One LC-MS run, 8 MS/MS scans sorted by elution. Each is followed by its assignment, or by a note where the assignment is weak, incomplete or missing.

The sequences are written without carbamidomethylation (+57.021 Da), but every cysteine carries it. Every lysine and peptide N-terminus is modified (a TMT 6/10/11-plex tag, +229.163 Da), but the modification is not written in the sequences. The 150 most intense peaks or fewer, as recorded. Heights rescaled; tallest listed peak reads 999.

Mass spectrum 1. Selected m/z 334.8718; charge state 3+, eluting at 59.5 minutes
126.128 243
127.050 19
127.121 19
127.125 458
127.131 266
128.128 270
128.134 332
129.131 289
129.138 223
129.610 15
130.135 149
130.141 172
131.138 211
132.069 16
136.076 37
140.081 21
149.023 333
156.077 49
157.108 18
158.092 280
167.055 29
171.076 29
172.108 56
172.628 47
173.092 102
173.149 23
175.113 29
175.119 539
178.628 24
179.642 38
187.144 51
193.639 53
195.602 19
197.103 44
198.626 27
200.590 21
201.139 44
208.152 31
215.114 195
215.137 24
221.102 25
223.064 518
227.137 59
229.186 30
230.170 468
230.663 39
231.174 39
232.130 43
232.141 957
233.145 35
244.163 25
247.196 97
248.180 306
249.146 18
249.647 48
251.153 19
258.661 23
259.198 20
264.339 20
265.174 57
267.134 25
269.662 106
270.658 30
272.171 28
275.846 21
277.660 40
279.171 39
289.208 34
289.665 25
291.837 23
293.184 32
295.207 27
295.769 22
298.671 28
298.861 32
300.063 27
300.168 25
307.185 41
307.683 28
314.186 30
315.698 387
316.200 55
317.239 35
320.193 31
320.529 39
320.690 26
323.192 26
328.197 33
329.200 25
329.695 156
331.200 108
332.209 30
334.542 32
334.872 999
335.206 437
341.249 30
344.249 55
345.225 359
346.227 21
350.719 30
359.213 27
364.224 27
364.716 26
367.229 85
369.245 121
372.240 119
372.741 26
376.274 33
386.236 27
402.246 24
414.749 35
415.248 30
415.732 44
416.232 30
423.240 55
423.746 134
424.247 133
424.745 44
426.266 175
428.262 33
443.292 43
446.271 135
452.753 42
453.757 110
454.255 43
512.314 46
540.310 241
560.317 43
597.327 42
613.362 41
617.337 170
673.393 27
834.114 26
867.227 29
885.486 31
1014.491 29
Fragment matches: 175.12: y1 +R | 232.14: y2 +G | 345.23: y3 +L | 446.27: y4 +T | 560.32: y5 +N | 617.34: y6 +G | 193.64: b1^2 +R | 443.29: b2 +G | 279.17: b3^2 +N | 329.70: b4^2 +T | 386.24: b5^2 +L | 414.75: b6^2 +G | 157.11: y1-H2O | 158.09: y1-NH3 | 215.11: y2-NH3 | 328.20: y3-NH3 | 428.26: y4-H2O | 300.17: y6-H2O^2 | 426.27: b2-NH3 | 540.31: b3-NH3 | 270.66: b3-NH3^2 | 320.69: b4-H2O^2 | 334.87: prec^3 | 187.14: int TL-CO | 215.14: int TL | 230.17: intact tag | 126.13: reporter ion | 127.12: reporter ion | 127.13: reporter ion | 127.13: reporter ion | 128.13: reporter ion | 128.13: reporter ion | 129.13: reporter ion | 129.14: reporter ion | 130.14: reporter ion | 130.14: reporter ion | 131.14: reporter ion | 231.17: intact tag M+1 | 233.15: y2 M+1 | 335.21: prec^3 M+1 | 346.23: y3 M+1 | 415.25: b6^2 M+1
Proposed sequence: RGNTLGR [99%]
Organism: Homo sapiens
Order not fixed by the main ion series: none

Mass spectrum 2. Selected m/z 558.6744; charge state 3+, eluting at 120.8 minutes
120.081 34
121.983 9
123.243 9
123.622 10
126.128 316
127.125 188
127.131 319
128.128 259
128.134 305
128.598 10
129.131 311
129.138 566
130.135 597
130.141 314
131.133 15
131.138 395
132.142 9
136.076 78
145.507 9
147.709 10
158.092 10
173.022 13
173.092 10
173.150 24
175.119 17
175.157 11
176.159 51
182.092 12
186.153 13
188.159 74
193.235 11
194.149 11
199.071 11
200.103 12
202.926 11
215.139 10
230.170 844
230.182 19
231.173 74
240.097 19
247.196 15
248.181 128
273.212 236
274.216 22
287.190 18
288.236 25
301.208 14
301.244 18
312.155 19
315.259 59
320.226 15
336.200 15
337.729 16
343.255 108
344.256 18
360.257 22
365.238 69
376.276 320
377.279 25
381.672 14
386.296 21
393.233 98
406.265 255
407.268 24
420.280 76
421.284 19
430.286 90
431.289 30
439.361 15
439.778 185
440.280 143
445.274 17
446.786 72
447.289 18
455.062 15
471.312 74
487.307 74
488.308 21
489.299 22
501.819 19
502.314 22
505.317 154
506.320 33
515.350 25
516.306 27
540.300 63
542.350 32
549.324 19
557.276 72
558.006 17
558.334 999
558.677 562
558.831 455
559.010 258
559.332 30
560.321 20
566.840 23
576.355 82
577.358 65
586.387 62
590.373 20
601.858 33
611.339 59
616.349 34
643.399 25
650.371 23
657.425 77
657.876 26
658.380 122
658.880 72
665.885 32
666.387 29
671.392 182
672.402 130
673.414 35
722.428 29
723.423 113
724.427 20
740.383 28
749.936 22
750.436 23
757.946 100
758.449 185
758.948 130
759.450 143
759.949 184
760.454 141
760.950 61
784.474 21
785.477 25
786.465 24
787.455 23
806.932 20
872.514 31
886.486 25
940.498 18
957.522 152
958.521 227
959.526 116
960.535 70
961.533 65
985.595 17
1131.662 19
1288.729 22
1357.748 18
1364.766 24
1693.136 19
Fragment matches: 376.28: y1 +K | 337.73: y4^2 +AAR | 445.27: y6^2 +SQ | 501.82: y7^2 +I | 1131.66: y8 +E | 601.86: y9^2 +A | 665.89: y10^2 +Q | 343.26: b1 +L | 471.31: b2 +Q | 542.35: b3 +A | 671.39: b4 +E | 784.47: b5 +I | 515.35: y2-NH3 | 586.39: y3-NH3 | 657.43: y4-NH3 | 785.48: y5-NH3 | 872.51: y6-NH3 | 985.60: y7-NH3 | 315.26: a1 | 643.40: a4 | 230.17: intact tag | 126.13: reporter ion | 127.13: reporter ion | 127.13: reporter ion | 128.13: reporter ion | 128.13: reporter ion | 129.13: reporter ion | 129.14: reporter ion | 130.14: reporter ion | 130.14: reporter ion | 131.13: reporter ion | 131.14: reporter ion | 132.14: reporter ion M+1 | 231.17: intact tag M+1 | 344.26: b1 M+1 | 377.28: y1 M+1 | 666.39: y10^2 M+1
Proposed sequence: LQAEISQAARK as its M+1 isotope [99%]
Organism: Homo sapiens
Order not fixed by the main ion series: S6-Q7, A8-R10

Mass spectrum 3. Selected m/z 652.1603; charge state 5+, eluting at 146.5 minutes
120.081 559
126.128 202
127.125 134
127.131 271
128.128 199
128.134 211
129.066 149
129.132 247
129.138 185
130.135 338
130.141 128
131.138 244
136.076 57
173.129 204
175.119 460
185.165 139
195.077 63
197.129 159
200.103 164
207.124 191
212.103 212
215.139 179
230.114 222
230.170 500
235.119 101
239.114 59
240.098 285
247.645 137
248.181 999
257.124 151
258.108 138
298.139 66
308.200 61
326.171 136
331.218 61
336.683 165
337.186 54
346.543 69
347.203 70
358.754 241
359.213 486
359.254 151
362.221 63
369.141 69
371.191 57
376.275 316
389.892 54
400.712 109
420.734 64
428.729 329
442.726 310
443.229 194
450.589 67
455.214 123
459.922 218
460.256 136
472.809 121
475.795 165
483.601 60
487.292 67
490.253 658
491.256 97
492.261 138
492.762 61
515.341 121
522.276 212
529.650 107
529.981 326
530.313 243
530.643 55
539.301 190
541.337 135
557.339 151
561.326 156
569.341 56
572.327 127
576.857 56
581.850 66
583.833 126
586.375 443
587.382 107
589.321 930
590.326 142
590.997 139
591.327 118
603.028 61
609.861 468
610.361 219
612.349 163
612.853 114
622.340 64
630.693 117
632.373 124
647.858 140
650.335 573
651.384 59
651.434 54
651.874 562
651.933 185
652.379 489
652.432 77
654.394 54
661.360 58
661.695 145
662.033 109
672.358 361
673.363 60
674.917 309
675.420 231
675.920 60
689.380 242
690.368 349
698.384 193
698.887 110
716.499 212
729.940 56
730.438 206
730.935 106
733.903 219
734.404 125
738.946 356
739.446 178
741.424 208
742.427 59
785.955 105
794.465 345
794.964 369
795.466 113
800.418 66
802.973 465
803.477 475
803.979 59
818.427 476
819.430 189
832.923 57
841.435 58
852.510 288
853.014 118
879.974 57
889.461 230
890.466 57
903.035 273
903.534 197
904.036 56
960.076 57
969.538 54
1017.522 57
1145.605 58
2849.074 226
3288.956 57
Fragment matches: 376.28: y1 +K | 716.50: y4 +AIR | 358.75: y4^2 | 472.81: y6^2 +LD | 541.34: y7^2 +H | 576.86: y8^2 +A | 359.21: b1 +E | 490.25: b2 +M | 589.32: b3 +V | 690.37: b4 +T | 818.43: b5 +Q | 889.46: b6 +A | 1017.52: b7 +Q | 672.36: b4-H2O | 800.42: b5-H2O | 331.22: a1 | 561.33: a3 | 371.19: int QEI | 230.17: intact tag | 126.13: reporter ion | 127.13: reporter ion | 127.13: reporter ion | 128.13: reporter ion | 128.13: reporter ion | 129.13: reporter ion | 129.14: reporter ion | 130.14: reporter ion | 130.14: reporter ion | 131.14: reporter ion | 359.25: y4^2 M+1 | 491.26: b2 M+1 | 590.33: b3 M+1 | 673.36: b4-H2O M+1 | 819.43: b5 M+1 | 890.47: b6 M+1
Proposed sequence: EMVTQAQQEITVQQLM[+15.9949]AHLDAIRK as its M+1 isotope [98%]
Organism: Homo sapiens
Order not fixed by the main ion series: Q8-M16, L19-D20, A21-R23

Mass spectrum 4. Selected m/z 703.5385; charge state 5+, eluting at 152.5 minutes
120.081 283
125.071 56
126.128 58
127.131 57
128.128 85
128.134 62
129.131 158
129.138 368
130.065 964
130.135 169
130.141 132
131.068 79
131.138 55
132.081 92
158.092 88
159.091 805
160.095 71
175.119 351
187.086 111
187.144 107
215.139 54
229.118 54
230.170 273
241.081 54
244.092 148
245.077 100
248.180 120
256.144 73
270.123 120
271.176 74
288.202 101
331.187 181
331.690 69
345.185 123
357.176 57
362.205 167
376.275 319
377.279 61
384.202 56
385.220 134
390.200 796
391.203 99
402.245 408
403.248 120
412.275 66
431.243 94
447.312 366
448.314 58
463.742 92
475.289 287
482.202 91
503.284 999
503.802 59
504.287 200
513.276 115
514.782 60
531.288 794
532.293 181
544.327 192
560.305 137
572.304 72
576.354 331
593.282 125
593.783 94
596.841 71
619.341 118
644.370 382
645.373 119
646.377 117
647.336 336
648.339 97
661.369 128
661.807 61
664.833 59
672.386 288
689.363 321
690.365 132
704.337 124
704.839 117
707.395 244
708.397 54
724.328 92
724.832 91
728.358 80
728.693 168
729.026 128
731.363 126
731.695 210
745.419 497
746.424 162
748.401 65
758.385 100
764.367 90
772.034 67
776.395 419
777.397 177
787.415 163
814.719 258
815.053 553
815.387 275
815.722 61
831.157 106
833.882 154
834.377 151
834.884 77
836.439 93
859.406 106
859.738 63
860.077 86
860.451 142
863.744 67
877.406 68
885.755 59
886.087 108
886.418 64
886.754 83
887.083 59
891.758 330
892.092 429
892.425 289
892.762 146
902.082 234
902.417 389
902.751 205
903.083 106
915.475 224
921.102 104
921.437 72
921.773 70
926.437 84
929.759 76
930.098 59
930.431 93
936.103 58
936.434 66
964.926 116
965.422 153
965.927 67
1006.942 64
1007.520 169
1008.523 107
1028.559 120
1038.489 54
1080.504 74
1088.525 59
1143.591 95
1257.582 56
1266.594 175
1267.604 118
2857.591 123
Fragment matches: 175.12: y1 +R | 288.20: y2 +L | 402.25: y3 +N | 531.29: y4 +E | 644.37: y5 +L | 745.42: y6 +T | 860.45: y7 +D | 1007.52: y8 +F | 1266.59: y11 +SGD | 390.20: b1 +C | 503.28: b2 +L | 689.36: b3 +W | 776.40: b4 +S | 158.09: y1-NH3 | 271.18: y2-NH3 | 385.22: y3-NH3 | 513.28: y4-H2O | 758.39: b4-H2O | 362.21: a1 | 475.29: a2 | 661.37: a3 | 748.40: a4 | 187.14: int TL-CO | 215.14: int TL | 244.09: int EN | 357.18: int LEN | 120.08: imm(F) | 159.09: imm(W) | 230.17: intact tag | 126.13: reporter ion | 127.13: reporter ion | 128.13: reporter ion | 128.13: reporter ion | 129.13: reporter ion | 129.14: reporter ion | 130.14: reporter ion | 130.14: reporter ion | 131.14: reporter ion | 160.10: imm(W) M+1 | 391.20: b1 M+1 | 403.25: y3 M+1 | 504.29: b2 M+1 | 532.29: y4 M+1 | 645.37: y5 M+1 | 690.37: b3 M+1 | 746.42: y6 M+1 | 777.40: b4 M+1 | 1008.52: y8 M+1 | 1267.60: y11 M+1
Proposed sequence: CLWSPWMDVSRP[+15.9949]GRGTDSGDFDTLENLR as its M+1 isotope [55%] or CLWSPWM[+15.9949]DVSRPGRGTDSGDFDTLENLR as its M+1 isotope [25%]
The site of the modification is ambiguous.

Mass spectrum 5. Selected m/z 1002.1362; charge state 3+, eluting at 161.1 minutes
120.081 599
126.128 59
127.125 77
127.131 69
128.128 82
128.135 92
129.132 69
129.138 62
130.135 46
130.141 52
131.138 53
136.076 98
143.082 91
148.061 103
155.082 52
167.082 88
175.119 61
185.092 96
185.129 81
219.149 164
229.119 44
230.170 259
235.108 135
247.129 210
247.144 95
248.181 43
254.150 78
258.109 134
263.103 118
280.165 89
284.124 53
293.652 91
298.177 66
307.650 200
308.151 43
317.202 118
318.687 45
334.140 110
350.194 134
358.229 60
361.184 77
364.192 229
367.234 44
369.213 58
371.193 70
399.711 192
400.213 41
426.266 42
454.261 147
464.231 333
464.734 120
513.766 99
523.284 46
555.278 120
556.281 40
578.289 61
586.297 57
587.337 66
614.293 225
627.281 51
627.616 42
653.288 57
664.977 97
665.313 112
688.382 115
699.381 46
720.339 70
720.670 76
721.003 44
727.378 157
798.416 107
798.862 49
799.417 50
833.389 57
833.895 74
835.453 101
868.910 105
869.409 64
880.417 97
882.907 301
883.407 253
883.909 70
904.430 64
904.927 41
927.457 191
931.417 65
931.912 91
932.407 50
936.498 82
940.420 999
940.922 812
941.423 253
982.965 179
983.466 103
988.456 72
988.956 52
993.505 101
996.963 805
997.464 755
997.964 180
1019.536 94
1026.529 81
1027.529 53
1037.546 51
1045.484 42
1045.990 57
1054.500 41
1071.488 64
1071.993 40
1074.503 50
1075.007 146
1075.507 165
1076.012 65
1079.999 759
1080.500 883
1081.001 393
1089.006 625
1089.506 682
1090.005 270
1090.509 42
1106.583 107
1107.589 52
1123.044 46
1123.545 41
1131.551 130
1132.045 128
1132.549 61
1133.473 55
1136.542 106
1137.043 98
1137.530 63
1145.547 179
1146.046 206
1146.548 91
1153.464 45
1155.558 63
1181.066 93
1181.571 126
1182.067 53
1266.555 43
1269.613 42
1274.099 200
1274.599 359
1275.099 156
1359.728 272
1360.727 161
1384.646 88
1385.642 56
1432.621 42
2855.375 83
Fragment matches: 148.06: y1 +E | 247.13: y2 +V | 317.20: b1 +S | 454.26: b2 +H | 614.29: b3 +C | 307.65: b3^2 | 727.38: b4 +I | 364.19: b4^2 | 798.42: b5 +A | 399.71: b5^2 | 927.46: b6 +E | 464.23: b6^2 | 1026.53: b7 +V | 513.77: b7^2 | 1155.56: b8 +E | 578.29: b8^2 | 1269.61: b9 +N | 1384.65: b10 +D | 229.12: y2-H2O | 426.27: a2 | 586.30: a3 | 699.38: a4 | 258.11: int AAD | 280.17: int LPS-H2O | 284.12: int PAD | 298.18: int LPS | 334.14: int ADF | 369.21: int PSLA | 371.19: int LAAD | 555.28: int PSLAAD | 120.08: imm(F) | 230.17: intact tag | 126.13: reporter ion | 127.13: reporter ion | 127.13: reporter ion | 128.13: reporter ion | 128.14: reporter ion | 129.13: reporter ion | 129.14: reporter ion | 130.14: reporter ion | 130.14: reporter ion | 131.14: reporter ion | 308.15: b3^2 M+1 | 400.21: b5^2 M+1 | 464.73: b6^2 M+1 | 556.28: int PSLAAD M+1 | 799.42: b5 M+1 | 1027.53: b7 M+1 | 1385.64: b10 M+1
Proposed sequence: SHCIAEVENDEM[+15.9949]PADLPSLAADFVE [75%] or SHCIAEVENDEMPADLP[+15.9949]SLAADFVE [5%] or SHCIAEVENDEMP[+15.9949]ADLPSLAADFVE [5%]
The site of the modification is ambiguous.
Organism: Homo sapiens

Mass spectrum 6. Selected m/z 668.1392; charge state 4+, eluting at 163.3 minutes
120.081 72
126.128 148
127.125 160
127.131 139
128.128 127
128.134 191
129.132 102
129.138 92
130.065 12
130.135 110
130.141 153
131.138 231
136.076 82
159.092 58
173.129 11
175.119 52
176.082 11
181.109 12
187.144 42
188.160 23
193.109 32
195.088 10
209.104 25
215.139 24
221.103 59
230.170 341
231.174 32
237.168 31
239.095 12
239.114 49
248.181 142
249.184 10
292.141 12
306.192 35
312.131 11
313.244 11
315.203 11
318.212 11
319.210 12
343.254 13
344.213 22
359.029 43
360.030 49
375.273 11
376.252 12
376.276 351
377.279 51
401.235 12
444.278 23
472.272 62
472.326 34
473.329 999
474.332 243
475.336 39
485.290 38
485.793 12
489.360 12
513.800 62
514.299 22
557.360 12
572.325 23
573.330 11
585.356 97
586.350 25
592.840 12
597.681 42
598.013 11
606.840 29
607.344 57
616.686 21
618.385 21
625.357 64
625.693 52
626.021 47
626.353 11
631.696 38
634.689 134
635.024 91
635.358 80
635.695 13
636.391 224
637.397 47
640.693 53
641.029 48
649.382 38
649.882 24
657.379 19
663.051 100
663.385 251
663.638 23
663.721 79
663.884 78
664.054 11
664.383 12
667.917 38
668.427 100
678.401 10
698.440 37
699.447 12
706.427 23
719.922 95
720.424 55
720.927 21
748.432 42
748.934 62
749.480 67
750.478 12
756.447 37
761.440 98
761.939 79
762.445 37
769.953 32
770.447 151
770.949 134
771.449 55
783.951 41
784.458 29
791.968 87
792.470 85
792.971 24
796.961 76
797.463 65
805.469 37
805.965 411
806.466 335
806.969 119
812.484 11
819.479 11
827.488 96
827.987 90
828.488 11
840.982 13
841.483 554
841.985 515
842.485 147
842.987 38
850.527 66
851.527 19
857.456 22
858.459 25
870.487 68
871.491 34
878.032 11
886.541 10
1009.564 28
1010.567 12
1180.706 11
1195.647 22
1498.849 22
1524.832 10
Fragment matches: 376.28: y1 +K | 473.33: y2 +P | 237.17: y2^2 | 636.39: y3 +Y | 749.48: y4 +L | 850.53: y5 +T | 344.21: b2 +GG | 401.24: b3 +G | 472.27: b4 +A | 585.36: b5 +L | 698.44: b6 +L | 870.49: b8 +GD | 513.80: b9^2 +R | 606.84: b10^2 +W | 663.39: b11^2 +I | 719.92: b12^2 +L | 770.45: b13^2 +T | 805.97: b14^2 +A | 841.48: b15^2 +A | 640.69: b17^3 +HT | 618.39: y3-H2O | 485.29: y6-H2O^2 | 607.34: y9-NH3^2 | 1009.56: b9-NH3 | 1195.65: b10-NH3 | 761.44: b13-H2O^2 | 796.96: b14-H2O^2 | 444.28: a4 | 557.36: a5 | 663.64: prec-NH3^4 | 181.11: int AH-CO | 187.14: int LT-CO | 209.10: int AH | 215.14: int LT | 221.10: int HT-H2O | 239.11: int HT | 514.30: int WILT | 136.08: imm(Y) | 159.09: imm(W) | 230.17: intact tag | 126.13: reporter ion | 127.13: reporter ion | 127.13: reporter ion | 128.13: reporter ion | 128.13: reporter ion | 129.13: reporter ion | 129.14: reporter ion | 130.14: reporter ion | 130.14: reporter ion | 131.14: reporter ion | 231.17: intact tag M+1 | 377.28: y1 M+1 | 474.33: y2 M+1 | 475.34: y2 M+2 | 485.79: y6-H2O^2 M+1 | 637.40: y3 M+1 | 641.03: b17^3 M+1 | 663.88: prec-NH3^4 M+1 | 699.45: b6 M+1 | 720.42: b12^2 M+1 | 720.93: b12^2 M+2 | 750.48: y4 M+1 | 761.94: b13-H2O^2 M+1 | 762.45: b13-H2O^2 M+2 | 770.95: b13^2 M+1 | 771.45: b13^2 M+2 | 797.46: b14-H2O^2 M+1 | 806.47: b14^2 M+1 | 806.97: b14^2 M+2 | 841.99: b15^2 M+1 | 842.49: b15^2 M+2 | 842.99: b15^2 M+3 | 851.53: y5 M+1 | 871.49: b8 M+1 | 1010.57: b9-NH3 M+1
Proposed sequence: GGGALLGDRWILTAAHTLYPK as its M+1 isotope [85%] or GGGALLGDRWILTAAHTIYPK as its M+1 isotope [10%]
The I/L forms fit the peaks equally well.
Order not fixed by the main ion series: G1-G2, G7-D8

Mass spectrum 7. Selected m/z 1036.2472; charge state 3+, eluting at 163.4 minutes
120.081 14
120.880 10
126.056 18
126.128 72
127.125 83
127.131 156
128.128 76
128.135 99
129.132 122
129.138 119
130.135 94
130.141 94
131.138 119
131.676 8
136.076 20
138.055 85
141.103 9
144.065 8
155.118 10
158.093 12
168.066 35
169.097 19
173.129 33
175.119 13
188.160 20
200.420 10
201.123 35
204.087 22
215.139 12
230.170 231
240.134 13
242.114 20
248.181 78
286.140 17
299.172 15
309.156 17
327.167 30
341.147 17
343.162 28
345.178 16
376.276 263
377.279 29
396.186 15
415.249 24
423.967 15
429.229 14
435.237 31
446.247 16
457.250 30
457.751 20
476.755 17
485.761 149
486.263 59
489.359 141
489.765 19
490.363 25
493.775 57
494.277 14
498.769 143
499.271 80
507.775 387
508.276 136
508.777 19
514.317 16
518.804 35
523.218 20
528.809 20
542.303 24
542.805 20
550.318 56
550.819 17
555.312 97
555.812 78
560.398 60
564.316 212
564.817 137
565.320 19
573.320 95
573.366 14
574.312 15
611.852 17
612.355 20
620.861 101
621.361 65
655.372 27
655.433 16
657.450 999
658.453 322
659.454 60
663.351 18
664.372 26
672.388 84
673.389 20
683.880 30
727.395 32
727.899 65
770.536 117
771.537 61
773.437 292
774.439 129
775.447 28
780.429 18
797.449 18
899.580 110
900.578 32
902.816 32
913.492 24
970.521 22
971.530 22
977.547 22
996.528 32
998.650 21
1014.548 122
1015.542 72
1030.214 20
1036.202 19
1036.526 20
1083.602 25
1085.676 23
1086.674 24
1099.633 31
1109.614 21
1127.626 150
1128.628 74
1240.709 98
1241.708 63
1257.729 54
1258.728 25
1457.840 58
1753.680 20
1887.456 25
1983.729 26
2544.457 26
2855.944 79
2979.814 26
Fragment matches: 376.28: y1 +K | 489.36: y2 +L | 560.40: y3 +A | 657.45: y4 +P | 770.54: y5 +I | 899.58: y6 +E | 998.65: y7 +V | 1085.68: y8 +S | 1257.73: y10 +GD | 1457.84: y12 +SL | 415.25: b2 +GQ | 573.32: b4 +GT | 672.39: b5 +V | 1240.71: y10-NH3 | 620.86: y10-NH3^2 | 555.31: b4-H2O | 913.49: b8-CH4SO | 1014.55: b9-CH4SO | 1127.63: b10-CH4SO | 141.10: int PA-CO | 169.10: int PA | 173.13: int TV-CO | 201.12: int TV | 215.14: int TI | 286.14: int LGD | 345.18: int LSGS | 230.17: intact tag | 126.13: reporter ion | 127.13: reporter ion | 127.13: reporter ion | 128.13: reporter ion | 128.14: reporter ion | 129.13: reporter ion | 129.14: reporter ion | 130.14: reporter ion | 130.14: reporter ion | 131.14: reporter ion | 377.28: y1 M+1 | 490.36: y2 M+1 | 621.36: y10-NH3^2 M+1 | 658.45: y4 M+1 | 659.45: y4 M+2 | 673.39: b5 M+1 | 771.54: y5 M+1 | 900.58: y6 M+1 | 1086.67: y8 M+1 | 1128.63: b10-CH4SO M+1 | 1241.71: y10-NH3 M+1 | 1258.73: y10 M+1
Proposed sequence: GQGTVM[+15.9949]TGTILSGSISLGDSVEIPALK as its M+1 isotope [98%]
Organism: Homo sapiens
Order not fixed by the main ion series: G1-Q2, G3-T4, M6-I15, S16-L17, G18-D19

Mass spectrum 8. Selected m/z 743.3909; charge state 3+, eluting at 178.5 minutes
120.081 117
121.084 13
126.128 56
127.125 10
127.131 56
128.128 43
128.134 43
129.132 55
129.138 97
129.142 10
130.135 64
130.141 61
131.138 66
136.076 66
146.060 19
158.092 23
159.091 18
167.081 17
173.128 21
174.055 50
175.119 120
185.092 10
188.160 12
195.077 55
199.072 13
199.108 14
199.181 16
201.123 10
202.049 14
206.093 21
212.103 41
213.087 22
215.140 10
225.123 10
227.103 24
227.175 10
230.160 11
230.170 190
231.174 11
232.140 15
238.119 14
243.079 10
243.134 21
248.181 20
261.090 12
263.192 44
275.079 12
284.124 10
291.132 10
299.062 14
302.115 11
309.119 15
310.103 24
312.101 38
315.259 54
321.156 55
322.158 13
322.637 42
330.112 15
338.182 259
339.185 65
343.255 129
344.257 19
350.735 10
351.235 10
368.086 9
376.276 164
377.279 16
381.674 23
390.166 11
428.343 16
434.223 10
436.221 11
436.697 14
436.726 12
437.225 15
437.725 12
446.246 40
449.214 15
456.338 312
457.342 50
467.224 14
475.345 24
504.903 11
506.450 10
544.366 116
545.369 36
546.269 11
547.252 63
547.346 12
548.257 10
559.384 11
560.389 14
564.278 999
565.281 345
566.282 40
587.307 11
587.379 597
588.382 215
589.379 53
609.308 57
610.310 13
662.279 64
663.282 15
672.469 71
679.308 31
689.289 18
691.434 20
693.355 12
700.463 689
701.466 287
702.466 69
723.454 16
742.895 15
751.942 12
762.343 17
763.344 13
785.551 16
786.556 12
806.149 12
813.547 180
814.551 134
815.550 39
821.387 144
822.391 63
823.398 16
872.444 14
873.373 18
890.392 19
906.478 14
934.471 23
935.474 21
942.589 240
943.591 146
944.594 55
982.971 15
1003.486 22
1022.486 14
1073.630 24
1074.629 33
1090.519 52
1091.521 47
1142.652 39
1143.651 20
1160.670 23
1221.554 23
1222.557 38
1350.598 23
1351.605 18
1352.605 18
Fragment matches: 175.12: y1 +R | 338.18: y2 +Y | 467.22: y3 +E | 564.28: y4 +P | 679.31: y5 +D | 343.26: b1 +L | 456.34: b2 +L | 587.38: b3 +M | 700.46: b4 +L | 813.55: b5 +I | 942.59: b6 +E | 1073.63: b7 +M | 1160.67: b8 +S | 158.09: y1-NH3 | 321.16: y2-NH3 | 449.21: y3-H2O | 546.27: y4-H2O | 547.25: y4-NH3 | 662.28: y5-NH3 | 762.34: y6-CH4SO | 1003.49: y8-CH4SO | 1090.52: y9-CH4SO | 1221.55: y10-CH4SO | 1350.60: y11-CH4SO | 1142.65: b8-H2O | 315.26: a1 | 428.34: a2 | 559.38: a3 | 672.47: a4 | 785.55: a5 | 173.13: int SL-CO | 185.09: int DP-CO | 199.11: int PE-CO | 199.18: int LI-CO | 201.12: int SL | 213.09: int DP | 215.14: int IE-CO | 225.12: int IE-H2O | 227.10: int PE | 227.18: int LI | 243.08: int EM-H2O | 243.13: int IE | 261.09: int EM | 390.17: int PEY | 136.08: imm(Y) | 230.17: intact tag | 126.13: reporter ion | 127.13: reporter ion | 127.13: reporter ion | 128.13: reporter ion | 128.13: reporter ion | 129.13: reporter ion | 129.14: reporter ion | 129.14: reporter ion | 130.14: reporter ion | 130.14: reporter ion | 131.14: reporter ion | 231.17: intact tag M+1 | 322.16: y2-NH3 M+1 | 339.19: y2 M+1 | 344.26: b1 M+1 | 457.34: b2 M+1 | 548.26: y4-NH3 M+1 | 560.39: a3 M+1 | 565.28: y4 M+1 | 566.28: y4 M+2 | 588.38: b3 M+1 | 663.28: y5-NH3 M+1 | 701.47: b4 M+1 | 702.47: b4 M+2 | 763.34: y6-CH4SO M+1 | 786.56: a5 M+1 | 814.55: b5 M+1 | 815.55: b5 M+2 | 943.59: b6 M+1 | 944.59: b6 M+2 | 1074.63: b7 M+1 | 1091.52: y9-CH4SO M+1 | 1143.65: b8-H2O M+1 | 1222.56: y10-CH4SO M+1 | 1351.61: y11-CH4SO M+1 | 1352.61: y11-CH4SO M+2
Proposed sequence: LLMLIEMSLQM[+15.9949]DPEYR as its M+1 isotope [90%]
Organism: Homo sapiens
Order not fixed by the main ion series: L9-M11

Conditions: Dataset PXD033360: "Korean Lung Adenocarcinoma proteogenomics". Organism(s): Homo sapiens. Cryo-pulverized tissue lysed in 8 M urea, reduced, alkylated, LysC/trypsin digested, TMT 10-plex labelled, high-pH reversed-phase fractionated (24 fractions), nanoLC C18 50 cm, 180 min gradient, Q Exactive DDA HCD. Peptides were produced with trypsin as the protease. Run on Q Exactive, fragmented with HCD.